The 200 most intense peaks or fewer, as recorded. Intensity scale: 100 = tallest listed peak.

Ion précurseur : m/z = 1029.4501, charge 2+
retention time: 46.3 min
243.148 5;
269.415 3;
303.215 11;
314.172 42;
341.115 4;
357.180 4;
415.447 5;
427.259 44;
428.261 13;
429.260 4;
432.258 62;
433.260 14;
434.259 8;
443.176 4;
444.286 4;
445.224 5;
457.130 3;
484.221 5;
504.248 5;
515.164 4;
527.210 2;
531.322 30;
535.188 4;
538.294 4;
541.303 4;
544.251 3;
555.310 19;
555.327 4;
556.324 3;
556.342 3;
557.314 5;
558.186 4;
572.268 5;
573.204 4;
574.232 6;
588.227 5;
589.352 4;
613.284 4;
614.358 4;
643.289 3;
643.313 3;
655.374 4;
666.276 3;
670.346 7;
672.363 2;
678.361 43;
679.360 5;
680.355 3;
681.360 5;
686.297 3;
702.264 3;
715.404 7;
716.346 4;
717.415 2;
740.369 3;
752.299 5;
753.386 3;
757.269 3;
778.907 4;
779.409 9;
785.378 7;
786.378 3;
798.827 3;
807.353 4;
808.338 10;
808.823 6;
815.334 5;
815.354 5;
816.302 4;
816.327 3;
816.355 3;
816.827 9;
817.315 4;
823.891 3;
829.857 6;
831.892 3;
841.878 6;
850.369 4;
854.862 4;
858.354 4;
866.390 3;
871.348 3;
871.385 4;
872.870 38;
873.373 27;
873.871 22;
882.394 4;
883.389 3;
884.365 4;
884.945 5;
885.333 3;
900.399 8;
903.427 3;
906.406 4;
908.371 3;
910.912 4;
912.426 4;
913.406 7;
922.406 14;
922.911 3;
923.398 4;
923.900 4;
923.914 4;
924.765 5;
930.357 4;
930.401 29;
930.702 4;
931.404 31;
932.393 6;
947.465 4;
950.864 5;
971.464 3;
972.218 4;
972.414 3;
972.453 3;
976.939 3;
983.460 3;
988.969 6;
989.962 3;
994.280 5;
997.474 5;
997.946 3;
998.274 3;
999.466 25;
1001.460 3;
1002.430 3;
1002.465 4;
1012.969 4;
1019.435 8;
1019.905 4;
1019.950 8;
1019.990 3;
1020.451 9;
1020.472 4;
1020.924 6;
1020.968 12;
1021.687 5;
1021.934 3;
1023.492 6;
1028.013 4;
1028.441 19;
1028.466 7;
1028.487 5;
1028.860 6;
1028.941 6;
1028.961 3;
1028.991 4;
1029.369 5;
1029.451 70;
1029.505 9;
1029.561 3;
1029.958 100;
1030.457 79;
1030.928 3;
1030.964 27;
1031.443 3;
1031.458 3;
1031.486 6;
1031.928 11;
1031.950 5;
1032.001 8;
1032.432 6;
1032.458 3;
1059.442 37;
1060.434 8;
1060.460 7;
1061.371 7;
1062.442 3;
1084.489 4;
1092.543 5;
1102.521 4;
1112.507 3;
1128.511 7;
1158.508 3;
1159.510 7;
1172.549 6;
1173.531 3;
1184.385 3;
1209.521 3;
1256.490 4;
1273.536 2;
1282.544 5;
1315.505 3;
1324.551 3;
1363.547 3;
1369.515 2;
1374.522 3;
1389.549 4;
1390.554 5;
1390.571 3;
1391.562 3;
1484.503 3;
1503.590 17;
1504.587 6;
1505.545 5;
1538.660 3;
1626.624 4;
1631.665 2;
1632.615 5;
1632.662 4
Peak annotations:
  1029.958 parent^2 isotope
  1030.457 parent^2 2nd isotope
  1029.451 parent^2
  432.258 y_3
  427.259 b_4
  678.361 y_5
  314.172 b_3
  872.870 y_14^2
  1059.442 y_8
  931.404 y_7 isotope
  531.322 y_4
  930.401 y_7
  873.373 y_14^2 isotope
  1030.964 parent^2 3rd isotope
  999.466 b_9
  873.871 y_14^2 2nd isotope
  555.310 b_5
  1503.590 y_12
  433.260 y_3 isotope
  922.406 y_15^2
  428.261 b_4 isotope
  303.215 y_2
  779.409 y_6
  434.259 y_3 2nd isotope
  900.399 b_8
  670.346 b_6
  785.378 b_7
  913.406 y_15-H2O^2
  1128.511 b_10
  1020.924 parent-NH3^2
  1504.587 y_12 isotope
  679.360 y_5 isotope
  504.248 int. M(+15.99)VEK
  752.299 y_12^2
  538.294 b_5-NH3
  1626.624 b_14
  357.180 int. IQD
  882.394 b_8-H2O
  1632.662 y_13 isotope
  1256.490 y_10-NH3
  429.260 b_4 2nd isotope
  816.327 y_13^2
  1363.547 b_12-NH3
  786.378 b_7 isotope
  922.911 y_15^2 isotope
  971.464 a_9
  1158.508 y_9
  1273.536 y_10
  1631.665 y_13
Peptide: DVVIQDDDVEC(+47.98)TM(+15.99)VEKR, probability 90%
Formula: C81H136N22O36S2; Calculated mass: 2056.8929 Da; Share of listed intensity explained: 58%; Bond coverage: 14 of 16; Precursor neutral mass: 2056.886 Da; Residues whose order the peaks leave open: D1-V2, K16-R17

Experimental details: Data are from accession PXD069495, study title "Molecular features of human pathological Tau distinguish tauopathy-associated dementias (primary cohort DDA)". The sample under study is from Homo sapiens. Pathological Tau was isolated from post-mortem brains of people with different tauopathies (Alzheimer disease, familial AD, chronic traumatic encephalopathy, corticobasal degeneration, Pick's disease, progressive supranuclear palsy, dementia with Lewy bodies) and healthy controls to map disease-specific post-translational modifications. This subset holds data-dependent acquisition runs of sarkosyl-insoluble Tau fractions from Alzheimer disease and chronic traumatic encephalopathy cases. The sample: material: cerebral cortex; clinical group: chronic traumatic encephalopathy; extract: sarkosyl-insoluble fraction. Cleavage enzyme: trypsin. Spectra were acquired on timsTOF Pro.